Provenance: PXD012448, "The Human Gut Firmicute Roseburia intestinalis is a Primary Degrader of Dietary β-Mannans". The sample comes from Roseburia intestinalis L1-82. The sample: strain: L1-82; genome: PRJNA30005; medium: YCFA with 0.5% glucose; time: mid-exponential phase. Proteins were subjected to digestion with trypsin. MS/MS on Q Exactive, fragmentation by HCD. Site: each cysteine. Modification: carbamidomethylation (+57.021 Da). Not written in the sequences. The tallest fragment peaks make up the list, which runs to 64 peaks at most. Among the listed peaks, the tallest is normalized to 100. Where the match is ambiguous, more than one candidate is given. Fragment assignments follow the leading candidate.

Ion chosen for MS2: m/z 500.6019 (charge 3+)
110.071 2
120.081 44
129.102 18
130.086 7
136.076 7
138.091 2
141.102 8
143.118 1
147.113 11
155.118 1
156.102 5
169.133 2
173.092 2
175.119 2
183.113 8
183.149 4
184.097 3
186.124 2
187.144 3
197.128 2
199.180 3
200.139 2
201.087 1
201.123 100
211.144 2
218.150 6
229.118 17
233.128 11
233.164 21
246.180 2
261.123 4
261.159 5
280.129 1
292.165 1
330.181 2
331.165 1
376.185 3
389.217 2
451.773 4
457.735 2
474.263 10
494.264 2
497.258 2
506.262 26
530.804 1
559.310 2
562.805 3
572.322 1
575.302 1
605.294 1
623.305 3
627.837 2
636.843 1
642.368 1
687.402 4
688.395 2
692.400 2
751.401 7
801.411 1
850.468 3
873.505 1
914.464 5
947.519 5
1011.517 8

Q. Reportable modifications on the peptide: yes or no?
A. Yes. Modification list: oxidation on M9.

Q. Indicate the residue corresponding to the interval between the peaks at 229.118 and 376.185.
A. Gap of 147.067 observed, consistent with residue mass 147.068 for phenylalanine (F).

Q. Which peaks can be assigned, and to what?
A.
147.113 → y1
246.180 → y2
494.264 → y4
623.305 → y5
751.401 → y6
914.464 → y7
457.735 → y7++
1011.517 → y8
506.262 → y8++
562.805 → y9++
229.118 → b2
376.185 → b3
129.102 → y1-H2O
130.086 → y1-NH3
559.310 → y5-CH4SO
605.294 → y5-H2O
687.402 → y6-CH4SO
850.468 → y7-CH4SO
947.519 → y8-CH4SO
474.263 → y8-CH4SO++
497.258 → y8-H2O++
530.804 → y9-CH4SO++
201.123 → a2
183.149 → LP-CO internal
211.144 → LP internal
233.128 → PY-CO internal
233.164 → LF-CO internal
261.123 → PY internal
261.159 → LF internal
292.165 → YK internal
389.217 → PYK internal
120.081 → immonium F
136.076 → immonium Y

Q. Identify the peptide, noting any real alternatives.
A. DLFLPYKEM(ox)TVK
Estimated probability: 0.99
Could also be: none in contention

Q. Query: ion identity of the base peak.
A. You are looking at a2 at m/z 201.123, which corresponds to the first 2 residues (DL), charge 1+, minus CO.

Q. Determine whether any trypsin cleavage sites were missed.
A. 1 altogether: after K7.